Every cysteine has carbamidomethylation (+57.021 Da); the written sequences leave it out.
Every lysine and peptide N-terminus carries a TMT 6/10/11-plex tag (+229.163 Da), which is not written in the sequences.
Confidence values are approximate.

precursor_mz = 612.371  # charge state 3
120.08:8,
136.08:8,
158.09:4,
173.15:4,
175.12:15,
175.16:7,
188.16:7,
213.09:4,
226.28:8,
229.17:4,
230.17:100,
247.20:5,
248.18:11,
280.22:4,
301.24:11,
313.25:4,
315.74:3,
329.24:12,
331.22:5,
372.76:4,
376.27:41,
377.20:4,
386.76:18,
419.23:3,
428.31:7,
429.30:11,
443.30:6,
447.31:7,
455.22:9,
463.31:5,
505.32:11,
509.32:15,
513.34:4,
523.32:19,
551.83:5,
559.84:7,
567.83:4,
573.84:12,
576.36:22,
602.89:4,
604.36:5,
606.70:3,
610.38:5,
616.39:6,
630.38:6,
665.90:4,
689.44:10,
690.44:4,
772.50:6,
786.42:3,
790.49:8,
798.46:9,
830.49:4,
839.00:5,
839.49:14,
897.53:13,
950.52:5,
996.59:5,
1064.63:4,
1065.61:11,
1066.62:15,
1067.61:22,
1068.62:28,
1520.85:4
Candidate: KANLCTLAEK
Estimated probability: 99%
Elemental formula: C72[13C]12H146N17[15N]3O22S
Monoisotopic mass: 1834.0955 Da
Intensity explained: 42%
Protein match: Tumor necrosis factor receptor superfamily member 6 (FAS, P25445)
Stretches of unproven order: K1-N3
Peak assignments: 376.27 [y1]; 505.32 [y2]; 576.36 [y3]; 689.44 [y4]; 790.49 [y5]; 950.52 [y6]; 772.50 [b3]; 386.76 [b3++]; 443.30 [b4++]; 523.32 [b5++]; 573.84 [b6++]; 630.38 [b7++]; 665.90 [b8++]; 606.70 [precursor-NH3+++]; 230.17 [whole tag]

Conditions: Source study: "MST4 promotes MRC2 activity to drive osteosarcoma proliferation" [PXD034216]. The origin of the sample is Homo sapiens. Recorded for this sample: strain: SaOS-2; material: osteosarcoma cells; tmt mix: MST4 overexpression and empty vector control, three replicates each. Proteins were proteolysed with trypsin. Precursors were fragmented using HCD; instrument: Orbitrap Fusion.